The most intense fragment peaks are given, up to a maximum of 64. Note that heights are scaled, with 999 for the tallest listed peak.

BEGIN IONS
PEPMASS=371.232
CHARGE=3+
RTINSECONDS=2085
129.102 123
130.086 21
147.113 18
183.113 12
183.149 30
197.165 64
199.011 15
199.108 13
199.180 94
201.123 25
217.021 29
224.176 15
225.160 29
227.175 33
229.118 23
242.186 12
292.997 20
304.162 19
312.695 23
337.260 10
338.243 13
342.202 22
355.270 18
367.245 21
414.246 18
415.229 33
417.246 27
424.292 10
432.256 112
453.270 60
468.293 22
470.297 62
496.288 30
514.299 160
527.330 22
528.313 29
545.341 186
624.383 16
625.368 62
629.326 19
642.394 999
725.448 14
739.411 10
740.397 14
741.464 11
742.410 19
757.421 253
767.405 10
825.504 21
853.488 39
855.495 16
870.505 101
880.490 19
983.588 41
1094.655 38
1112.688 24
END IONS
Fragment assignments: {"y1 +K": 147.113, "y3 +RE": 432.256, "y4 +I": 545.341, "y5 +P": 642.394, "y6 +D": 757.421, "y7 +L": 870.505, "y8 +L": 983.588, "b2 +KL": 242.186, "b3 +L": 355.270, "b4 +D": 470.297, "y1-H2O": 129.102, "y1-NH3": 130.086, "y3-H2O": 414.246, "y3-NH3": 415.229, "y4-H2O": 527.330, "y4-NH3": 528.313, "y5-H2O": 624.383, "y5-NH3": 625.368, "y5-H2O 2+": 312.695, "y6-H2O": 739.411, "y6-NH3": 740.397, "b2-H2O": 224.176, "b2-NH3": 225.160, "b3-H2O": 337.260, "b3-NH3": 338.243, "b4-NH3": 453.270, "internal LL-CO": 199.180, "internal LD-CO": 201.123, "internal LL": 227.175, "internal LD": 229.118, "internal LLD": 342.202, "internal PIR": 367.245, "internal PIRE": 496.288}
Ranked matches:
1) KLLDPIREK (confidence 0.99)
Modifications: none
Theoretical neutral mass: 1110.6761 Da
Intensity explained: 80%
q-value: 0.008
Protein match: Tyrosine--tRNA ligase, cytoplasmic (YARS1, P54577)
Measured neutral mass: 1110.674 Da
Stretches of unproven order: R7-E8

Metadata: Sample organism: Homo sapiens. Data were acquired on peptides that had not been treated with a protease. The mass spectrometer was Orbitrap Fusion Lumos.